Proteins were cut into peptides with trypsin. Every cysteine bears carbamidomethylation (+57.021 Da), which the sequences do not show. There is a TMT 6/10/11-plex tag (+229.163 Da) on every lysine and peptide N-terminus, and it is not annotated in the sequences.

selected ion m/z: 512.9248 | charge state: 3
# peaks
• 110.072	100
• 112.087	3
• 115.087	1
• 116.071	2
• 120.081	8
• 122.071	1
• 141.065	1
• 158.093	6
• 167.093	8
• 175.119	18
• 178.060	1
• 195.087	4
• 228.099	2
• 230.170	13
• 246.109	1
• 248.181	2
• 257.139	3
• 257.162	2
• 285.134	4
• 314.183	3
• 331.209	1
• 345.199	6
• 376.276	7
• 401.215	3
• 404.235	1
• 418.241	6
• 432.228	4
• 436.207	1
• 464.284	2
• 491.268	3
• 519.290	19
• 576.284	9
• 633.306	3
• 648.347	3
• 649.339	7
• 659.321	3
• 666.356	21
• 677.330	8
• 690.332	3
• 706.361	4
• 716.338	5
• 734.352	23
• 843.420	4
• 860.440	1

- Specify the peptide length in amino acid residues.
  It has 13 residues.

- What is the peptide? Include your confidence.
  DSSGTGHFTSGVR - very strong, 99%

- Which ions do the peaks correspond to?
  imm H at 110.072, b6+ at 734.352, y6+ at 666.356, y5+ at 519.290, y1+ at 175.119, cleaved tag at 230.170, b4+ at 576.284, imm F at 120.081, internal GH-CO at 167.093, b5+ at 677.330, y6-NH3+ at 649.339, b1+ at 345.199, y4+ at 418.241, y1-NH3+ at 158.093, b6-H2O+ at 716.338, b2+ at 432.228, internal GH at 195.087, internal HF at 285.134, y8-NH3+ at 843.420, a6+ at 706.361, imm R-NH3 at 112.087, y3-NH3+ at 314.183, y6-H2O+ at 648.347, b5-H2O+ at 659.321, internal HF-CO at 257.139, a3+ at 491.268, y4-NH3+ at 401.215, internal SGT-H2O at 228.099, y2-NH3+ at 257.162, a2+ at 404.235, y8+ at 860.440, internal SGT at 246.109, y3+ at 331.209, b7++ at 436.207

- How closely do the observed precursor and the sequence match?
  Since the calculated m/z is 512.9250, the error works out to -0.4 ppm.

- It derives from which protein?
  Isoform 2 of Glycogen synthase kinase-3 beta (GSK3B, P49841-2), residues 304 to 316.

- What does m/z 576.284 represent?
  The signal at m/z 576.284 is annotated b4+: the first 4 residues (DSSG), charge 1+.